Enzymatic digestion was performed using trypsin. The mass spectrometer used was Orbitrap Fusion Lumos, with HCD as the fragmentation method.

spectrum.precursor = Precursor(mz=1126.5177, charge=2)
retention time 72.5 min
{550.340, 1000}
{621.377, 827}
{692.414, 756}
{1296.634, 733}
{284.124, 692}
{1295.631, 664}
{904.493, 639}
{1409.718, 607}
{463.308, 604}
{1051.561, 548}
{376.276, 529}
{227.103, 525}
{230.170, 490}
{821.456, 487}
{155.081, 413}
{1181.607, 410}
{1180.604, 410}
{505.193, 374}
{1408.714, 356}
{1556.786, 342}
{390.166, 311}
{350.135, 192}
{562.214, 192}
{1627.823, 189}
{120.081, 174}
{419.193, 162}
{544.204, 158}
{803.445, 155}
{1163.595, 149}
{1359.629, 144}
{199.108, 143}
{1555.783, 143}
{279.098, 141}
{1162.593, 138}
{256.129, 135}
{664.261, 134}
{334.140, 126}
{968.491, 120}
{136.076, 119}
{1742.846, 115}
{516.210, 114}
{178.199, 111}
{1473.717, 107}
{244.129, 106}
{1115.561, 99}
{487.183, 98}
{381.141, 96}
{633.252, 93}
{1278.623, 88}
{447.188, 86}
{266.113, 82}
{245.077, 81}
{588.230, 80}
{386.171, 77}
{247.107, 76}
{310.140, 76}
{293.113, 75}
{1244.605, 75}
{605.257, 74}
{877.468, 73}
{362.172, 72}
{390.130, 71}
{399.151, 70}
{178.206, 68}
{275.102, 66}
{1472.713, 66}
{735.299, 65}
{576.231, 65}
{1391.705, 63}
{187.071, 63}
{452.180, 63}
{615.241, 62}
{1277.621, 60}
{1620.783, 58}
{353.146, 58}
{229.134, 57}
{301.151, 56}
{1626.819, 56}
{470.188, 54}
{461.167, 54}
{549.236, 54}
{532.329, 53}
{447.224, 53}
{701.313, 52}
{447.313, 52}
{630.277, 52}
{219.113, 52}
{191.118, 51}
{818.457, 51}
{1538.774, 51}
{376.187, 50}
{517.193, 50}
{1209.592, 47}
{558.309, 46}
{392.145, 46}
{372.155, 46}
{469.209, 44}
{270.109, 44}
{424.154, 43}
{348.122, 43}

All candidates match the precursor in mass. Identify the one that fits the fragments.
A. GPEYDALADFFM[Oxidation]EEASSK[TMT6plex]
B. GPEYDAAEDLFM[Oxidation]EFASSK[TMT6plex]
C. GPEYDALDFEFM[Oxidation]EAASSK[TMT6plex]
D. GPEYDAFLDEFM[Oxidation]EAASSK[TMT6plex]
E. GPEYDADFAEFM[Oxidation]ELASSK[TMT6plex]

Answer: D

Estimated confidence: 99%
Peak labels:
376.276: y(1)
463.308: y(2)
550.340: y(3)
621.377: y(4)
692.414: y(5)
821.456: y(6)
968.491: y(7)
1115.561: y(8)
1244.605: y(9)
1359.629: y(10)
1472.713: y(11)
155.081: b(2)
284.124: b(3)
447.188: b(4)
562.214: b(5)
633.252: b(6)
532.329: y(3)-H2O
803.445: y(6)-H2O
904.493: y(7)-CH4SO
1051.561: y(8)-CH4SO
1180.604: y(9)-CH4SO
1295.631: y(10)-CH4SO
1408.714: y(11)-CH4SO
1555.783: y(12)-CH4SO
1626.819: y(13)-CH4SO
266.113: b(3)-H2O
544.204: b(5)-H2O
615.241: b(6)-H2O
256.129: a(3)
419.193: a(4)
605.257: a(6)
334.140: int DAF
348.122: int M[Oxidation]EA
350.135: int YDA
372.155: int PEY-H2O
376.187: int FLD
390.166: int PEY
392.145: int DEF
424.154: int EFM[Oxidation]
447.224: int DAFL
505.193: int PEYD
576.231: int PEYDA
120.081: Imm-F
136.076: Imm-Y
230.170: whole tag
1181.607: y(9)-CH4SO 13C
1296.634: y(10)-CH4SO 13C
1409.718: y(11)-CH4SO 13C
1473.717: y(11) 13C